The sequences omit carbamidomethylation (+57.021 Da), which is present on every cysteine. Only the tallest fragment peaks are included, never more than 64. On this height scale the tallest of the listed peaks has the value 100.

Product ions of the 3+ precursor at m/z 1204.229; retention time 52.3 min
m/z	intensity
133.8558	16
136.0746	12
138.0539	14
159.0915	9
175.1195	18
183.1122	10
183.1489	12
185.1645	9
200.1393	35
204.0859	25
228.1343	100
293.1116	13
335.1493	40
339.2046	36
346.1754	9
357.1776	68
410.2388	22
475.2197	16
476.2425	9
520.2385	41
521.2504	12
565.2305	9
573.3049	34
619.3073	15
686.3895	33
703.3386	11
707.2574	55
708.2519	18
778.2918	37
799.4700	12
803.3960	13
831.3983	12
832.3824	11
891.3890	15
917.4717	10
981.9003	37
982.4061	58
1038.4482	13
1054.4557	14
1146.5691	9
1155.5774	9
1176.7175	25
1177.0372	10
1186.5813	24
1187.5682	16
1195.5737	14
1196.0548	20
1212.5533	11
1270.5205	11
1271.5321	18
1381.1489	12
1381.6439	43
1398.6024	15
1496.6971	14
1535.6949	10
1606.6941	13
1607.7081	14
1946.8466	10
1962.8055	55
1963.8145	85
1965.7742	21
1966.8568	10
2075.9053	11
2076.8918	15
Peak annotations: 136.0746 imm(Y) | 175.1195 y(1) | 200.1393 a(2) | 228.1343 b(2) | 293.1116 internal EY | 335.1493 y(2) | 339.2046 internal PIQ | 357.1776 b(3) | 410.2388 internal PIQA | 520.2385 b(4) | 573.3049 internal PIQAY | 619.3073 b(5) | 686.3895 internal PIQAYI | 703.3386 b(6)-NH3 | 707.2574 y(5) | 778.2918 y(6) | 831.3983 b(7)-H2O | 832.3824 b(7)-NH3 | 891.3890 y(7) | 981.9003 y(17)++ | 982.4061 y(17)++ 13C | 1038.4482 y(18)++ | 1054.4557 y(8) | 1270.5205 y(10) | 1271.5321 y(10) 13C | 1381.1489 y(24)++ | 1381.6439 y(24)++ 13C | 1398.6024 y(11) | 1606.6941 y(13) | 1607.7081 y(13) 13C | 1962.8055 y(17) | 1963.8145 y(17) 13C | 2075.9053 y(18) | 2076.8918 y(18) 13C
Putative peptide: NLEYVTEPIQAYIIPSGDAHQSEYIAPCDCR selected as M+1 [70%] / NLEYVTEPIQ(+0.98)AYIIPSGDAHQSEYIAPCDCR [15%] / something unlisted [15%]
The 1 Da shift has two readings: isotope or deamidation.
Source protein: Xaa-Pro aminopeptidase 1 (XPNPEP1, Q1JPJ2)
Residues: 19-49
Species: Bos taurus
Precursor neutral mass: 3609.665 Da (M+1 peak)

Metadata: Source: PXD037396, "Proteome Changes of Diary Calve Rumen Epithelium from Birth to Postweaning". The biological material was derived from Bos taurus. Experimental condition: strain: Holstein; material: rumen epithelium. The digesting enzyme was trypsin. Fragmentation was carried out by HCD, with Q Exactive HF as the instrument.